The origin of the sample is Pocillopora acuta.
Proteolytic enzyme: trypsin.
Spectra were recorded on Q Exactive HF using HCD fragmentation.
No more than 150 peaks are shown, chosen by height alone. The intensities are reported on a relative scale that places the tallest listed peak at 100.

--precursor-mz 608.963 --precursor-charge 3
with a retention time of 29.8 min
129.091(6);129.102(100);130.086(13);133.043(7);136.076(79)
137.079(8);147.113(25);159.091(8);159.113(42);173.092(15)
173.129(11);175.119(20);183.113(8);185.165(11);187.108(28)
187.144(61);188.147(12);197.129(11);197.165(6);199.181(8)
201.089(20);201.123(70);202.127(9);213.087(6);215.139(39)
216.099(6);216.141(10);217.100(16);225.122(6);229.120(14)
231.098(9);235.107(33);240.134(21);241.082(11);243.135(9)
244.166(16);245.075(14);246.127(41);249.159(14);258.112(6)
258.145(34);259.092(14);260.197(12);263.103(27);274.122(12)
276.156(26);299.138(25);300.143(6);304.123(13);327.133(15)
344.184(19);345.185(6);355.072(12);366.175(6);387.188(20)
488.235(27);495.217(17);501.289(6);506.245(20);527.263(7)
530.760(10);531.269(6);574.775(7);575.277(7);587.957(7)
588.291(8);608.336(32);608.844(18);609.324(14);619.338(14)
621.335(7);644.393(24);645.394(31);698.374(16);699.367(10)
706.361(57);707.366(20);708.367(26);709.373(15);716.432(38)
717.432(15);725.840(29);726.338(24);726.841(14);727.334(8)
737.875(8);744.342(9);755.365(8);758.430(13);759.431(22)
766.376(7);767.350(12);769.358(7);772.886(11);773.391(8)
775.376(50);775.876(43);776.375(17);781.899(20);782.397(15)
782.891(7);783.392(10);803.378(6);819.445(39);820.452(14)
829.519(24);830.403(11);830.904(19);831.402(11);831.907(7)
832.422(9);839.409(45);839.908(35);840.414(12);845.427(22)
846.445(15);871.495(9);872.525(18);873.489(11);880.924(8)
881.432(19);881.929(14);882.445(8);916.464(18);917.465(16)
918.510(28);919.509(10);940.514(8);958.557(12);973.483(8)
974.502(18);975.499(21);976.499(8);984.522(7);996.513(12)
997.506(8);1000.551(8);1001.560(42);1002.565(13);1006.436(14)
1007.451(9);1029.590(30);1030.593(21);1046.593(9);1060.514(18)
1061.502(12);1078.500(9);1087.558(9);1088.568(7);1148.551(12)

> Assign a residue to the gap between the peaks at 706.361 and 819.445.
Gap: 113.084 | Match: leucine or isoleucine (L/I) | Residue mass: 113.084

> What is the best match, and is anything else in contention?
FDEEEEKVLSLTEEK (confidence 99%)

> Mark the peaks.
147.113 y1+, 276.156 y2+, 506.245 y4+, 706.361 y6+, 819.445 y7+, 918.510 y8+, 781.899 y13++, 839.409 y14++, 263.103 b2+, 1006.436 b8+, 129.102 y1-H2O+, 130.086 y1-NH3+, 258.145 y2-H2O+, 387.188 y3-H2O+, 488.235 y4-H2O+, 1029.590 y9-NH3+, 708.367 y12-H2O++, 772.886 y13-H2O++, 830.403 y14-H2O++, 235.107 a2+, 344.184 LTE internal, 345.185 LTE internal iso1, 707.366 y6+ iso1, 773.391 y13-H2O++ iso1, 782.397 y13++ iso1, 782.891 y13++ iso2, 783.392 y13++ iso3, 820.452 y7+ iso1, 830.904 y14-H2O++ iso1, 831.402 y14-H2O++ iso2, 831.907 y14-H2O++ iso3, 839.908 y14++ iso1, 840.414 y14++ iso2, 919.509 y8+ iso1, 1030.593 y9-NH3+ iso1

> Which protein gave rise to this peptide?
Myosin motor domain-containing protein (pdam_00005731, A0A3M6UZZ8, Pocillopora damicornis), residues 935 to 949; the same sequence is also encoded elsewhere (other genes: 1).